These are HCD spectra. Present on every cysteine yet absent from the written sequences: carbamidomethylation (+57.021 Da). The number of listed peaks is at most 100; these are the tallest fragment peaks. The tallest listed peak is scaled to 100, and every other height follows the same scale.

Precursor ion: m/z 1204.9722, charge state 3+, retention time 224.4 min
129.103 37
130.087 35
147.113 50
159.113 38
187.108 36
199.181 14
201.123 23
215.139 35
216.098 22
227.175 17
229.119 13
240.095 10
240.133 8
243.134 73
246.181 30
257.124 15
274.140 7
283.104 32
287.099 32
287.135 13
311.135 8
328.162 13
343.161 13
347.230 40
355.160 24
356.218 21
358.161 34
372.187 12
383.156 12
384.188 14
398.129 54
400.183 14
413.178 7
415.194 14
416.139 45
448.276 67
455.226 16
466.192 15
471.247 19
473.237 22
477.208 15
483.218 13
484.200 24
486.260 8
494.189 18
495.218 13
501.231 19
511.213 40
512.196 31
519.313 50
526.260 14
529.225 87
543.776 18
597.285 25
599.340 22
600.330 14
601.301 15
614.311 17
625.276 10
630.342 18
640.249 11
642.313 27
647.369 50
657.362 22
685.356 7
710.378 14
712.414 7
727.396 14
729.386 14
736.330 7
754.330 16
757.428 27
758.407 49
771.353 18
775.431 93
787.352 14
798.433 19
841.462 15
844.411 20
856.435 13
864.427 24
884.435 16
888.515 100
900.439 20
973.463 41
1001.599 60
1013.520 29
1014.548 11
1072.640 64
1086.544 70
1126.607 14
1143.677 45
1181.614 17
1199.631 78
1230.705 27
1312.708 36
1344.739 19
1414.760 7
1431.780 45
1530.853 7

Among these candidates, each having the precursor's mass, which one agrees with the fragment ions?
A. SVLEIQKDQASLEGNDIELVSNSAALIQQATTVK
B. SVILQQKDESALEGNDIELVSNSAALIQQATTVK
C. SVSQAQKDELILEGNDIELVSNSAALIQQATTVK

Candidate C: SVSQAQKDELILEGNDIELVSNSAALIQQATTVK.

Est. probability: 99%
Peaks accounted for: 129.103 y(1)-18; 130.087 y(1)-17; 147.113 y(1); 159.113 a(2); 187.108 b(2); 199.181 LI-28 internal; 201.123 TV internal; 215.139 EL-28 internal; 216.098 SQ internal; 227.175 LI internal; 229.119 DI internal; 243.134 EL internal; 246.181 y(2); 257.124 QQ internal; 274.140 b(3); 287.099 GND internal; 287.135 SQA internal; 328.162 QAQ internal; 343.161 NDI internal; 347.230 y(3); 356.218 ELI internal; 358.161 DEL internal; 372.187 QKD internal; 384.188 b(4)-18; 400.183 GNDI internal; 415.194 SQAQ internal; 416.139 EGND internal; 448.276 y(4); 455.226 b(5)-18; 471.247 DELI internal; 473.237 b(5); 486.260 KDEL internal; 501.231 QKDE internal; 519.313 y(5); 543.776 b(10)^2; 601.301 b(6); 630.342 y(6)-17; 647.369 y(6); 729.386 b(7); 757.428 y(7)-18; 758.407 y(7)-17; 775.431 y(7); 844.411 b(8); 864.427 b(16)^2; 888.515 y(8); 973.463 b(9); 1001.599 y(9); 1072.640 y(10); 1086.544 b(10); 1143.677 y(11); 1181.614 b(11)-18; 1199.631 b(11); 1230.705 y(12); 1312.708 b(12); 1344.739 y(13); 1414.760 y(14)-17; 1431.780 y(14); 1530.853 y(15)